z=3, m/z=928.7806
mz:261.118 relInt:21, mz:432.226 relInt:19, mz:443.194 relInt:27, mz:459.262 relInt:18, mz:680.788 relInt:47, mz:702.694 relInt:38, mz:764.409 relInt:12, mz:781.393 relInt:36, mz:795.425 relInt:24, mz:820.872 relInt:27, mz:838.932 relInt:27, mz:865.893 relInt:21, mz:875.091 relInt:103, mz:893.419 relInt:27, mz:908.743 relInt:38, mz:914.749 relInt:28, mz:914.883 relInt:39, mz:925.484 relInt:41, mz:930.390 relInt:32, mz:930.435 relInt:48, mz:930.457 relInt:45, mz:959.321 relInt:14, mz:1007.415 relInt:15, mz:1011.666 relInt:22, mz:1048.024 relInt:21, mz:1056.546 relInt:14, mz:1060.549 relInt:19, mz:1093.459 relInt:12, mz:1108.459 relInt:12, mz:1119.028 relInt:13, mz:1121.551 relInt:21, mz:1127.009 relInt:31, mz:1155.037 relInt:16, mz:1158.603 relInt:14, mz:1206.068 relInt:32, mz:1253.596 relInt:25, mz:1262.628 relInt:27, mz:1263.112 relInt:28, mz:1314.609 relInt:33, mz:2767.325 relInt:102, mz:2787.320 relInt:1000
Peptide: YPIGTC[+57.0215]AN[+0.9840]ETPTALHTVYTFSPQSK
Probability: 0.75
Also possible: none of these (0.25)
Precursor neutral mass: 2783.320 Da
Fragment ions:
mz:261.118 relInt:21 annotation:b2, mz:432.226 relInt:19 annotation:unassigned, mz:443.194 relInt:27 annotation:unassigned, mz:459.262 relInt:18 annotation:y4, mz:680.788 relInt:47 annotation:unassigned, mz:702.694 relInt:38 annotation:unassigned, mz:764.409 relInt:12 annotation:unassigned, mz:781.393 relInt:36 annotation:y14-H2O++, mz:795.425 relInt:24 annotation:unassigned, mz:820.872 relInt:27 annotation:unassigned, mz:838.932 relInt:27 annotation:y15++, mz:865.893 relInt:21 annotation:unassigned, mz:875.091 relInt:103 annotation:unassigned, mz:893.419 relInt:27 annotation:unassigned, mz:908.743 relInt:38 annotation:unassigned, mz:914.749 relInt:28 annotation:unassigned, mz:914.883 relInt:39 annotation:unassigned, mz:925.484 relInt:41 annotation:unassigned, mz:930.390 relInt:32 annotation:unassigned, mz:930.435 relInt:48 annotation:unassigned, mz:930.457 relInt:45 annotation:unassigned, mz:959.321 relInt:14 annotation:unassigned, mz:1007.415 relInt:15 annotation:b9, mz:1011.666 relInt:22 annotation:unassigned, mz:1048.024 relInt:21 annotation:unassigned, mz:1056.546 relInt:14 annotation:y9, mz:1060.549 relInt:19 annotation:unassigned, mz:1093.459 relInt:12 annotation:unassigned, mz:1108.459 relInt:12 annotation:b10, mz:1119.028 relInt:13 annotation:unassigned, mz:1121.551 relInt:21 annotation:unassigned, mz:1127.009 relInt:31 annotation:y20++, mz:1155.037 relInt:16 annotation:b21-NH3++, mz:1158.603 relInt:14 annotation:unassigned, mz:1206.068 relInt:32 annotation:y22++, mz:1253.596 relInt:25 annotation:y23-H2O++, mz:1262.628 relInt:27 annotation:y23++, mz:1263.112 relInt:28 annotation:unassigned, mz:1314.609 relInt:33 annotation:unassigned, mz:2767.325 relInt:102 annotation:unassigned, mz:2787.320 relInt:1000 annotation:unassigned

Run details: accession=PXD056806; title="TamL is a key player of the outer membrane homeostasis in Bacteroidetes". The sample under study is from Flavobacterium johnsoniae. Recorded for this sample: medium: CYE medium. The protein sample was treated with trypsin for digestion. Instrument | timsTOF Pro.